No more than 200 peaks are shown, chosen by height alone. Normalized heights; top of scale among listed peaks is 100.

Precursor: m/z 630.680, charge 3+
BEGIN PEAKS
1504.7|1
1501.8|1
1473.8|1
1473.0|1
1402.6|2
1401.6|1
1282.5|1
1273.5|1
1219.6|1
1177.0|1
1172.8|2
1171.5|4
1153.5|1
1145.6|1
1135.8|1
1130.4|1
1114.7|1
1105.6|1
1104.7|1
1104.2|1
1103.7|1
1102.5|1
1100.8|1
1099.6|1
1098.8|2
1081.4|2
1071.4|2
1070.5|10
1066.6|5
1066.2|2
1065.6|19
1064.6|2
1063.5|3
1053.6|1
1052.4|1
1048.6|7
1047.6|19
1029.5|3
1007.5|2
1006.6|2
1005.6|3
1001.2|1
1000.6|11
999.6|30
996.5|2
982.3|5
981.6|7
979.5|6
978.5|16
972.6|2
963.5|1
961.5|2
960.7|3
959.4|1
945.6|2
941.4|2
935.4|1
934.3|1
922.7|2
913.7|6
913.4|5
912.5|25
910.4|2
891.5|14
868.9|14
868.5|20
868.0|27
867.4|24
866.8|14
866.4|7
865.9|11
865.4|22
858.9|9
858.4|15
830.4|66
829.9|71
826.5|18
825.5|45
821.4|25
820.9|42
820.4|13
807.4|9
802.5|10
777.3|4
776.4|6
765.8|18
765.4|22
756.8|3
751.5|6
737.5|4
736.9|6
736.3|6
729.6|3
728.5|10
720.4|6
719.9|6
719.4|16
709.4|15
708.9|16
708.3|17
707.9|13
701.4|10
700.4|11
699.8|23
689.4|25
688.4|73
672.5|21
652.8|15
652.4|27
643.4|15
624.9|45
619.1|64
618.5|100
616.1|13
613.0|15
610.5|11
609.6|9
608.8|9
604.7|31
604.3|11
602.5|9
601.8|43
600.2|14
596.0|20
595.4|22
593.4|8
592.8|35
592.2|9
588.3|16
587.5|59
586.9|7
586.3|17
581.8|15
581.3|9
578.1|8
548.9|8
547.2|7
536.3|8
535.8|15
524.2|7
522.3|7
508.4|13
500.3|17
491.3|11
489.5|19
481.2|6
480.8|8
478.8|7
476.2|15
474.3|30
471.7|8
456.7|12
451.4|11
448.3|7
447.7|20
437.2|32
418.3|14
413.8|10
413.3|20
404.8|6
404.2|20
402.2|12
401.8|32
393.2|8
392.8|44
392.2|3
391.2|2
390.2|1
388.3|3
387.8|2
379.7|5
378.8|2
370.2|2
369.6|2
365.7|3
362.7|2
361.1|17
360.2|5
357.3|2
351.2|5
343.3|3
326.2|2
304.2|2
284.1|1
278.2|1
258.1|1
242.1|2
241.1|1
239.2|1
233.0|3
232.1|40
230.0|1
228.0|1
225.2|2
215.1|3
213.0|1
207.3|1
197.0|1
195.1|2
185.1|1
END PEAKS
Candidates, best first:
1) [TMTpro]-LAETTASSHTLLEGR	99%
Monoisotopic mass: 1889.0179 Da
Share of listed intensity explained: 44%
Backbone bonds with an ion: 13 of 14
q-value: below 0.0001
Explained peaks:
b3: 618.5
y6: 688.4
b13²⁺: 829.9
y5: 587.5
precursor-H2O³⁺: 624.9
y7: 825.5
b9²⁺: 601.8
b13-H2O²⁺: 820.9
y2: 232.1
y9: 999.6
y4: 474.3
b10²⁺: 652.4
y8: 912.5
y6 isotope: 689.4
y7²⁺: 413.3
b8: 1065.6
b2: 489.5
b8-H2O: 1047.6
y7 isotope: 826.5
y9²⁺: 500.3
y11²⁺: 586.3
y3: 361.1
b7: 978.5
b11²⁺: 708.9
b4: 719.4
b10-H2O²⁺: 643.4
y10²⁺: 535.8
b1: 418.3
b6: 891.5
y8²⁺: 456.7
y9 isotope: 1000.6
b5-H2O: 802.5
y10: 1070.5
b7-H2O²⁺: 480.8
y9-H2O: 981.6
b8-H2O isotope: 1048.6
y14²⁺: 736.9
b7 isotope: 979.5
y8 isotope: 913.4
b7-H2O: 960.7
y3-H2O: 343.3
y10 isotope: 1071.4
b7-H2O isotope: 961.5

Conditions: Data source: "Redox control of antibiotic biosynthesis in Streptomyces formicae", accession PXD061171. Source species: Streptomyces formicae. Experimental condition: material: whole-cell biomass; medium: SFM agar; time: 5 days growth. Digestion: trypsin. These are CID spectra acquired on Orbitrap Eclipse. Fragment tolerance: 0.5 m/z.